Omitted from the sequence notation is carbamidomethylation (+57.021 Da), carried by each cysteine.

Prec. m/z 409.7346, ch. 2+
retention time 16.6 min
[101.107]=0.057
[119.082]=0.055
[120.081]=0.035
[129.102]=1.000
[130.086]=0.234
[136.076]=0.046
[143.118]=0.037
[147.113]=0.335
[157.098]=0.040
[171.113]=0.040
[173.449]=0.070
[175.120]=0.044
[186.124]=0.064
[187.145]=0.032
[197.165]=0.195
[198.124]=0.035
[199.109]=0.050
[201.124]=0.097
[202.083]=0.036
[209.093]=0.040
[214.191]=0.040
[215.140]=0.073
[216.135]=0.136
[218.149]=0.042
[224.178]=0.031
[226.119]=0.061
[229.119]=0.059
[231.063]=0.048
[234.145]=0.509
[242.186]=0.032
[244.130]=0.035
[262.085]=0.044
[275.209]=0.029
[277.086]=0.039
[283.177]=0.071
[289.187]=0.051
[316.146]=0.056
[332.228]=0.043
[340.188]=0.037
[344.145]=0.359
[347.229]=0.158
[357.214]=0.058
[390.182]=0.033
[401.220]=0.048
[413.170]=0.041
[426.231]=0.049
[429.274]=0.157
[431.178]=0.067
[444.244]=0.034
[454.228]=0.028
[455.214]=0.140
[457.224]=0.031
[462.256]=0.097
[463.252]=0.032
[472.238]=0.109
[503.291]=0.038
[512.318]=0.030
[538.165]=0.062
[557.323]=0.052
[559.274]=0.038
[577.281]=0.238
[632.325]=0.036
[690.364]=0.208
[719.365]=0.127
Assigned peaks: y1 +K at 147.113, y2 +S at 234.145, y3 +I at 347.229, y4 +D at 462.256, y5 +D at 577.281, y6 +I at 690.364, b2 +KI at 242.186, b3 +D at 357.214, b4 +D at 472.238, y1-H2O at 129.102, y1-NH3 at 130.086, y2-H2O at 216.135, y4-H2O at 444.244, y5-H2O at 559.274, b2-H2O at 224.178, b3-NH3 at 340.188, b4-H2O at 454.228, b4-NH3 at 455.214, a1 at 101.107, a2 at 214.191, parent-NH3++ at 401.220, int IS at 201.124, int ID at 229.119, int DD at 231.063, int IDD at 344.145, int DDIS at 431.178
Putative IDs:
#1 KIDDISK (99%)
Modifications: none
Chemical formula: C35H63N9O13
Precursor mass error: +0.1 ppm
Explained intensity: 67%
Bond coverage: 6 of 6
Species: Fusobacterium nucleatum
Order taken from the database: none

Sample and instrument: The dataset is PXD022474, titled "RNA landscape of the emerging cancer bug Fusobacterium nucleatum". Biological source: Fusobacterium nucleatum subsp. nucleatum ATCC 23726. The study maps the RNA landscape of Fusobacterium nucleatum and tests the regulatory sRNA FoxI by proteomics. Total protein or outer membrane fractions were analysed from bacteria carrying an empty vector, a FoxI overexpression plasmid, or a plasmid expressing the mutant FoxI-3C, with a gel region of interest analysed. Sample details: strain: ATCC 23726. The peptides result from digestion with trypsin. Instrument used: Orbitrap Fusion. Fragmentation used: HCD.